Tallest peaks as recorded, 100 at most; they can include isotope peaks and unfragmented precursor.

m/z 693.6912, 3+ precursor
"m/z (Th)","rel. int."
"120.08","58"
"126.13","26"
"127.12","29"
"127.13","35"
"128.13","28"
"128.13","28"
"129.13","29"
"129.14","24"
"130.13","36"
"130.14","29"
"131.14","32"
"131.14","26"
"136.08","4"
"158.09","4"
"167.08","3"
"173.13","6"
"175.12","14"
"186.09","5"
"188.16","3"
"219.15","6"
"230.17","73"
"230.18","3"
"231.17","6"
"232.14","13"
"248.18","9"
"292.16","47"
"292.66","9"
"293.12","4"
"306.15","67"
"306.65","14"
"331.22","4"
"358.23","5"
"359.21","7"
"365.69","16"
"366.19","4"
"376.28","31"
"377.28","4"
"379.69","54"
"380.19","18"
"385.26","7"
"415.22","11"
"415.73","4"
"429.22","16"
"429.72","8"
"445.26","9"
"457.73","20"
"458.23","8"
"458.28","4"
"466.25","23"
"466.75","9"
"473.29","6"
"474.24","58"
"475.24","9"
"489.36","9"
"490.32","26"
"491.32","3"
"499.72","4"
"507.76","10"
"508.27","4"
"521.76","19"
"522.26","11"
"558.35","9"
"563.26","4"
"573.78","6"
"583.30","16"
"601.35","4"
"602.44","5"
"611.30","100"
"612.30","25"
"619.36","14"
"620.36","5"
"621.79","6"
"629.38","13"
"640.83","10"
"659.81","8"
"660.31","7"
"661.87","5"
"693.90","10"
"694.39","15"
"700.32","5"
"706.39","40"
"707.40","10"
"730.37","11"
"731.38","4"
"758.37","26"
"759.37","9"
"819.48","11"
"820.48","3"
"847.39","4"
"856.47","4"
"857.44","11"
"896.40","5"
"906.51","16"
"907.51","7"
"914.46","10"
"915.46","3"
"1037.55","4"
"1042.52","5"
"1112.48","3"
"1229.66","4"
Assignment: [+229.1629]-EDHFVGQMSLSENK[+229.1629] (confidence 0.99)
Precursor mass error: +0.4 ppm
Explained intensity: 77%
Source protein: PDZ domain-containing protein 8 (Pdzd8, D3ZXY2)
Residues: 825-838
Species: Rattus norvegicus
Precursor neutral mass: 2078.052 Da
Peaks accounted for: 376.28 -> y1 | 490.32 -> y2 | 619.36 -> y3 | 706.39 -> y4 | 819.48 -> y5 | 906.51 -> y6 | 1037.55 -> y7 | 583.30 -> y8^2+ | 359.21 -> b1 | 474.24 -> b2 | 611.30 -> b3 | 306.15 -> b3^2+ | 758.37 -> b4 | 379.69 -> b4^2+ | 857.44 -> b5 | 429.22 -> b5^2+ | 914.46 -> b6 | 457.73 -> b6^2+ | 1042.52 -> b7 | 521.76 -> b7^2+ | 473.29 -> y2-NH3 | 601.35 -> y3-H2O | 621.79 -> b9-H2O^2+ | 331.22 -> a1 | 730.37 -> a4 | 158.09 -> int. GQ-CO | 186.09 -> int. GQ | 120.08 -> imm(F) | 230.17 -> whole tag | 126.13 -> tag reporter | 127.12 -> tag reporter | 127.13 -> tag reporter | 128.13 -> tag reporter | 128.13 -> tag reporter | 129.13 -> tag reporter | 129.14 -> tag reporter | 130.13 -> tag reporter | 130.14 -> tag reporter | 131.14 -> tag reporter | 131.14 -> tag reporter | 231.17 -> whole tag 13C | 306.65 -> b3^2+ 13C | 377.28 -> y1 13C | 380.19 -> b4^2+ 13C | 429.72 -> b5^2+ 13C | 458.23 -> b6^2+ 13C | 475.24 -> b2 13C | 491.32 -> y2 13C | 522.26 -> b7^2+ 13C | 612.30 -> b3 13C | 620.36 -> y3 13C | 707.40 -> y4 13C | 731.38 -> a4 13C | 759.37 -> b4 13C | 820.48 -> y5 13C | 907.51 -> y6 13C | 915.46 -> b6 13C

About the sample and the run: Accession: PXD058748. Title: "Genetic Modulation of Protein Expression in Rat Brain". The sample was obtained from Rattus norvegicus. Sample details: material: whole brain. Proteolysis: trypsin. Which instrument and fragmentation? Orbitrap Fusion and HCD.